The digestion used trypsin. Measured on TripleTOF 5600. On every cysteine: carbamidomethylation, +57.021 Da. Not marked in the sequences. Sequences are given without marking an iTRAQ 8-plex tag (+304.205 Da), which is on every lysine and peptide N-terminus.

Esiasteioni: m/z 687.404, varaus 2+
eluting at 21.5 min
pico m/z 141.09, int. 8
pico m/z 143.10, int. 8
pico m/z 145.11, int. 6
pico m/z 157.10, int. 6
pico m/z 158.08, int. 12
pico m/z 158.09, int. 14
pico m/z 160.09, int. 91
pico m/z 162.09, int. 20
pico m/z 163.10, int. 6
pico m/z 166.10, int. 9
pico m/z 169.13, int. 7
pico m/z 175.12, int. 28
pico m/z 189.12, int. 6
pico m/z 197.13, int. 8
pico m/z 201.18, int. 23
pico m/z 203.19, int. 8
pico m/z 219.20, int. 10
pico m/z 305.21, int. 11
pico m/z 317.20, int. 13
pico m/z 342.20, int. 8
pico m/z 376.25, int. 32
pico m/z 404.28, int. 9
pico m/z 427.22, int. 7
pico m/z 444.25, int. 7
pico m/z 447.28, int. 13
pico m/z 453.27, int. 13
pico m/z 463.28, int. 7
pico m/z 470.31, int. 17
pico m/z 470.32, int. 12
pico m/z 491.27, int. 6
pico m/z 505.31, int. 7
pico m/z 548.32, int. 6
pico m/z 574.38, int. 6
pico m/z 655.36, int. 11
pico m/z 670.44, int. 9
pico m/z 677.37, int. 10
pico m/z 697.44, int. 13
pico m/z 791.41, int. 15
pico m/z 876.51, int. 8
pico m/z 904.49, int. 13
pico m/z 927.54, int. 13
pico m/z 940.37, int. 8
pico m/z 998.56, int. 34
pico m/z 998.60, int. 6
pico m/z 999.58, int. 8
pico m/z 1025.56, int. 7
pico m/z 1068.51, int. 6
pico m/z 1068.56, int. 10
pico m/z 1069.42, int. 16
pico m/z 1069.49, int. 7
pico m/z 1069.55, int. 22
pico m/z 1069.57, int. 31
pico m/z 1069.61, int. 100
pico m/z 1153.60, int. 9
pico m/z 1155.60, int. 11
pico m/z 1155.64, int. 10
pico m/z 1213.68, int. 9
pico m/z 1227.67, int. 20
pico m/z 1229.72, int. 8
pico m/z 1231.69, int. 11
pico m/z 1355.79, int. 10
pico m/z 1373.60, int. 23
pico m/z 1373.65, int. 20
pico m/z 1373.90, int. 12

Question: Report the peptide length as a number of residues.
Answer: Residue count: 10.

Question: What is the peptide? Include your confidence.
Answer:
* AATENIPVVR, 99%

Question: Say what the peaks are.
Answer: 998.56: y9, 376.25: b1, 175.12: y1, 470.31: y4, 791.41: b5, 697.44: y6, 447.28: b2, 904.49: b6, 453.27: y4-NH3, 927.54: y8, 677.37: b4, 876.51: a6, 491.27: y9-NH3 2+, 548.32: b3

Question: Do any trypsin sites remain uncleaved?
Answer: No, none.

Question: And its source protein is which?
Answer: Parafibromin (Cdc73, Q8JZM7), residues 78 to 87.

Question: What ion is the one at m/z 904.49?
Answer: mz=904.49; ion=b6; description=the first 6 residues (AATENI), charge 1+